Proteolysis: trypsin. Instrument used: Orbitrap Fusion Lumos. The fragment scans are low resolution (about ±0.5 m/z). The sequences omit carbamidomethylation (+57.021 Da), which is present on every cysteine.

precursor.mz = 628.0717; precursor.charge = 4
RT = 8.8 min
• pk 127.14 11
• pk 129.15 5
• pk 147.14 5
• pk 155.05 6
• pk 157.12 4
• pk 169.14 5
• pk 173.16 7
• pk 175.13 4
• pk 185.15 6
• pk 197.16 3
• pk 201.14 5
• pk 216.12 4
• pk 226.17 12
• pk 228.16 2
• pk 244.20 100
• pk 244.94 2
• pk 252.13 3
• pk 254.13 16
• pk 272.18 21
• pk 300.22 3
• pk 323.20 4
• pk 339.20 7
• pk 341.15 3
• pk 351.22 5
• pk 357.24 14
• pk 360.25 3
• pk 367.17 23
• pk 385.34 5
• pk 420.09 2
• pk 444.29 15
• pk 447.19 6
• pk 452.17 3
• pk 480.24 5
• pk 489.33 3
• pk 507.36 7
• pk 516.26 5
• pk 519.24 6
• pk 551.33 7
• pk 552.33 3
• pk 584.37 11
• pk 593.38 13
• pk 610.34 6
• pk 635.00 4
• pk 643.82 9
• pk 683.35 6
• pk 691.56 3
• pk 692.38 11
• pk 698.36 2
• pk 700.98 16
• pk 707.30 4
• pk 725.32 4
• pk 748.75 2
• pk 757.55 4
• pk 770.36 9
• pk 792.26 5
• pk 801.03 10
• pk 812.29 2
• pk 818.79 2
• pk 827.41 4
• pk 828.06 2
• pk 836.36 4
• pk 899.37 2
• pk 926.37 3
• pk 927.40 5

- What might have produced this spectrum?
    GPPVSSLSLASLNTGDNESVHSGKR (prob. 0.99)

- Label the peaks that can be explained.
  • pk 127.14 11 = a2
• pk 129.15 5 = ?
• pk 147.14 5 = ?
• pk 155.05 6 = b2
• pk 157.12 4 = y1-H2O
• pk 169.14 5 = ?
• pk 173.16 7 = ?
• pk 175.13 4 = y1
• pk 185.15 6 = ?
• pk 197.16 3 = ?
• pk 201.14 5 = ?
• pk 216.12 4 = ?
• pk 226.17 12 = ?
• pk 228.16 2 = ?
• pk 244.20 100 = ?
• pk 244.94 2 = ?
• pk 252.13 3 = b3
• pk 254.13 16 = ?
• pk 272.18 21 = ?
• pk 300.22 3 = ?
• pk 323.20 4 = ?
• pk 339.20 7 = ?
• pk 341.15 3 = ?
• pk 351.22 5 = b4
• pk 357.24 14 = ?
• pk 360.25 3 = y3
• pk 367.17 23 = ?
• pk 385.34 5 = ?
• pk 420.09 2 = ?
• pk 444.29 15 = ?
• pk 447.19 6 = y4
• pk 452.17 3 = ?
• pk 480.24 5 = ?
• pk 489.33 3 = ?
• pk 507.36 7 = ?
• pk 516.26 5 = ?
• pk 519.24 6 = ?
• pk 551.33 7 = ?
• pk 552.33 3 = ?
• pk 584.37 11 = y5
• pk 593.38 13 = y11++
• pk 610.34 6 = ?
• pk 635.00 4 = ?
• pk 643.82 9 = y12++
• pk 683.35 6 = y6
• pk 691.56 3 = ?
• pk 692.38 11 = ?
• pk 698.36 2 = ?
• pk 700.98 16 = y13++
• pk 707.30 4 = b8-H2O
• pk 725.32 4 = b8
• pk 748.75 2 = ?
• pk 757.55 4 = ?
• pk 770.36 9 = y7
• pk 792.26 5 = ?
• pk 801.03 10 = y15++
• pk 812.29 2 = ?
• pk 818.79 2 = ?
• pk 827.41 4 = ?
• pk 828.06 2 = ?
• pk 836.36 4 = y16++
• pk 899.37 2 = y8
• pk 926.37 3 = ?
• pk 927.40 5 = ?

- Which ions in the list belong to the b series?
  b2, b3, b4 and b8.

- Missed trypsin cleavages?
  1, on the C-terminal side of K24.

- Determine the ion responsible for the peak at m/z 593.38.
  m/z 593.38 is due to y11++, that is, the last 11 residues (GDNESVHSGKR), charge 2+.

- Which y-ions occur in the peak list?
  y1, y3, y4, y5, y6, y7, y8, y11, y12, y13, y15 and y16.